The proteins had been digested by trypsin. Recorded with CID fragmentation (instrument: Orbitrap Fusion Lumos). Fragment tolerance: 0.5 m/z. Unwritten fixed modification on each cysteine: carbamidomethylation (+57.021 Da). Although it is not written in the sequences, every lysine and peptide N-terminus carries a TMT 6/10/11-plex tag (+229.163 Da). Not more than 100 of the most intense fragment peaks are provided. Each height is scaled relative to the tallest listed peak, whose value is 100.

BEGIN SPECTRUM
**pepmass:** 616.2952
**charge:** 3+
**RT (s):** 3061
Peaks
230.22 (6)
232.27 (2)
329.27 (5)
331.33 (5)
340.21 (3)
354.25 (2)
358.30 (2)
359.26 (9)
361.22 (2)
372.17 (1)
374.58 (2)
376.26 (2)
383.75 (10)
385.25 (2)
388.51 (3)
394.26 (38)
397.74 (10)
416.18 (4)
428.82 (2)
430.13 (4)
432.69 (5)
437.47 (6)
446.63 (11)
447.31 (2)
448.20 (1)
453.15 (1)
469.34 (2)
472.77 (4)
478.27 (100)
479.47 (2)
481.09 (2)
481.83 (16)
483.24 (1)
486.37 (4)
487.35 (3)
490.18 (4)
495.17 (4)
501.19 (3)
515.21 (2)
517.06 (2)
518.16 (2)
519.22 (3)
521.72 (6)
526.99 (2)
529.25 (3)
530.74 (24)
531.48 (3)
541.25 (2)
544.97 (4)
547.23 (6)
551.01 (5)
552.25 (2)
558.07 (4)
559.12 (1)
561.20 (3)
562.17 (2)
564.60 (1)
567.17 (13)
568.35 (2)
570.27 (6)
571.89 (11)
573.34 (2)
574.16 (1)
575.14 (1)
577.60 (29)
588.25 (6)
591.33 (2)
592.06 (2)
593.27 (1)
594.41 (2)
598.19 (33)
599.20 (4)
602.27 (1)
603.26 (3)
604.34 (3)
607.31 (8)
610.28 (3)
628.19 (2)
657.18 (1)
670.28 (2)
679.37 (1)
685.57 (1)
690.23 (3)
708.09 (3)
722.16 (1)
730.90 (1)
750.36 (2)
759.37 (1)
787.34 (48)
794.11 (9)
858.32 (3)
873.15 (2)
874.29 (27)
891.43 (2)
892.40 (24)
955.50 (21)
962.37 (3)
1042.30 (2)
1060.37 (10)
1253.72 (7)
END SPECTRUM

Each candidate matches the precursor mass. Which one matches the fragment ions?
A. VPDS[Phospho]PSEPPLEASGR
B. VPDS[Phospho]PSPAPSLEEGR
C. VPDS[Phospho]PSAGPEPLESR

Answer: B

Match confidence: 98%
Peak identities: 329.27 b1; 394.26 y7++; 397.74 b6-H3PO4++; 446.63 b7-H3PO4++ or b6++; 478.27 y9++; 481.83 b8-H3PO4++; 490.18 y4; 495.17 b7++; 530.74 b8++ or b9-H3PO4++; 541.25 b3; 603.26 y5; 787.34 y7; 858.32 y8; 874.29 b6-H2O; 891.43 b7-H3PO4; 892.40 b6; 955.50 y9; 1060.37 b8